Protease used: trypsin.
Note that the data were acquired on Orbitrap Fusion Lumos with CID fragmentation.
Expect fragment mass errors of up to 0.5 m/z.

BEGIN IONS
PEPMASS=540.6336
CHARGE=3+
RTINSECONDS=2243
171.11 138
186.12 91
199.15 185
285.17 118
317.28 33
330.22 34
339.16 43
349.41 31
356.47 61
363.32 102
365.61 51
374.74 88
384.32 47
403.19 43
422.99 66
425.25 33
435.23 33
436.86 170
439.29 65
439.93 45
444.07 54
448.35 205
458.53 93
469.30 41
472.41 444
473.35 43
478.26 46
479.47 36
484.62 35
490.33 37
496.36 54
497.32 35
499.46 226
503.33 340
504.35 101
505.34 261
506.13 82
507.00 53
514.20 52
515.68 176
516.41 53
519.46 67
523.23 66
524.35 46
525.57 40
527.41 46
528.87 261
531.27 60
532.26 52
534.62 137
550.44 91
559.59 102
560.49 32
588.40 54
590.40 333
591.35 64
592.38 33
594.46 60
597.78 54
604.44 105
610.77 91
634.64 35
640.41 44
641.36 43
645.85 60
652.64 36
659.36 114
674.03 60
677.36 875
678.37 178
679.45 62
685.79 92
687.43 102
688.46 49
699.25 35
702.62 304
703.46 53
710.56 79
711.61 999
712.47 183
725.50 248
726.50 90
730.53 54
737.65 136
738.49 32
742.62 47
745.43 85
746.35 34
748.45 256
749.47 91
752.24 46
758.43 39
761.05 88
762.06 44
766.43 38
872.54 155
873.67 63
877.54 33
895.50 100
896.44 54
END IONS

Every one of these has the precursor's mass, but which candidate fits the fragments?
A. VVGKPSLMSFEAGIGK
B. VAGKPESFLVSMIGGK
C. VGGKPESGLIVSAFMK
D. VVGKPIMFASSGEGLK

Answer: D, VVGKPIMFASSGEGLK.

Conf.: very high, 99%
Ions assigned: 171.11 a2, 199.15 b2, 317.28 y3, 363.32 b7 2+, 374.74 y8 2+, 384.32 b4, 436.86 b8 2+, 448.35 y9 2+, 472.41 b9 2+, 503.33 y5, 504.35 y5 13C, 534.62 precursor-H2O 3+, 550.44 b11-H2O 2+, 559.59 b11 2+, 590.40 y6, 591.35 y6 13C, 594.46 b6, 659.36 y7-H2O, 677.36 y7, 678.37 y7 13C, 702.62 y14-H2O 2+, 711.61 y14 2+, 725.50 b7, 726.50 b7 13C, 737.65 b15 2+, 748.45 y8, 749.47 y8 13C, 761.05 y15 2+, 872.54 b8, 873.67 b8 13C, 895.50 y9, 896.44 y9 13C